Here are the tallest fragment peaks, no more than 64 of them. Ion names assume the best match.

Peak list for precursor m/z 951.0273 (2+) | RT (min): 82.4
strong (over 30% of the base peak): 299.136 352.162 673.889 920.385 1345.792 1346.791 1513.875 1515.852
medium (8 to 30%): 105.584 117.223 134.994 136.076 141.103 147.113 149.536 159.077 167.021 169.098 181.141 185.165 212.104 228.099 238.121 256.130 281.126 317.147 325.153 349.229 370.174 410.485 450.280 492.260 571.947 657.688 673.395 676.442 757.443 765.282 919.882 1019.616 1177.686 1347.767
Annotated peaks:
181.141  y1 +R(+6)
349.229  y3 +PA
450.280  y4 +T
676.442  y6 +LL
1019.616  y9 +TEI
1177.686  y11 +SA
1345.792  y13 +PA
673.395  y13++
1513.875  y15 +PA
757.443  y15++
159.077  b2 +AS
317.147  b4 +AS
212.104  b3-H2O
299.136  b4-H2O
370.174  b5-H2O
141.103  internal-AP-CO
169.098  internal-AP
238.121  internal-SAP-H2O
256.130  internal-SAP
1346.791  y13 isotope
Top candidate: ASASAPAPASATEILLTPAR(+6)
Chance of being right: 99%
Close rivals: none in contention
Chemical formula: C76[13C]6H139N23O28
Error: +2.1 ppm
From protein: Integral membrane protein 2C (ITM2C, Q9NQX7)
Species: Homo sapiens
Neutral mass: 1900.040 Da
Residues the ladder does not order: A1-S2, A3-S4, P6-A7, P8-A9, S10-A11, T12-I14, P18-A19

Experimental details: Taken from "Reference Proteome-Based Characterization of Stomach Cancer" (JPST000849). The specimen is from Homo sapiens. Experimental condition: strain: SNU-16; material: cells; health: stomach cancer; fraction: fraction 6. Digest: trypsin. Fragmentation: HCD; instrument: Q Exactive.